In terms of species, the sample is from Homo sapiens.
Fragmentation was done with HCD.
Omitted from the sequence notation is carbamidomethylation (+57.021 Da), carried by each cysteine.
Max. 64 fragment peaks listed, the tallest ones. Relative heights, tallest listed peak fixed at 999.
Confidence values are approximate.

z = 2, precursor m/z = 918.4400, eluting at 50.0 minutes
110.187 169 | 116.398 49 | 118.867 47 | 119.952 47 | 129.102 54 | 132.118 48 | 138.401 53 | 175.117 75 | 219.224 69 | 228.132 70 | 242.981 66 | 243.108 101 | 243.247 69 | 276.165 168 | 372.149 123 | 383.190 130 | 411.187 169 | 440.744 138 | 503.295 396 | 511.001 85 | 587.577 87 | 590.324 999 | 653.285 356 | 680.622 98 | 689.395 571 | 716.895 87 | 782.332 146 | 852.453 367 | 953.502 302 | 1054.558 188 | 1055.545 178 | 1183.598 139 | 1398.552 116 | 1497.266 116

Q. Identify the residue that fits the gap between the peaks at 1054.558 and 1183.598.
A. Peak-to-peak difference 129.040; matches glutamate (E), residue mass 129.043.

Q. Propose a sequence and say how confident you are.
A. (pyro)-QDALNQETTYVSNLTR
ID confidence: secure, 99%
Could also be: none

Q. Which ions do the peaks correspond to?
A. 175.117 y1 | 228.132 internal-LN | 243.108 internal-NQ | 276.165 y2 | 372.149 internal-NQE | 383.190 a4 | 411.187 b4 | 503.295 y4 | 590.324 y5 | 653.285 b6 | 689.395 y6 | 782.332 b7 | 852.453 y7 | 953.502 y8 | 1054.558 y9 | 1183.598 y10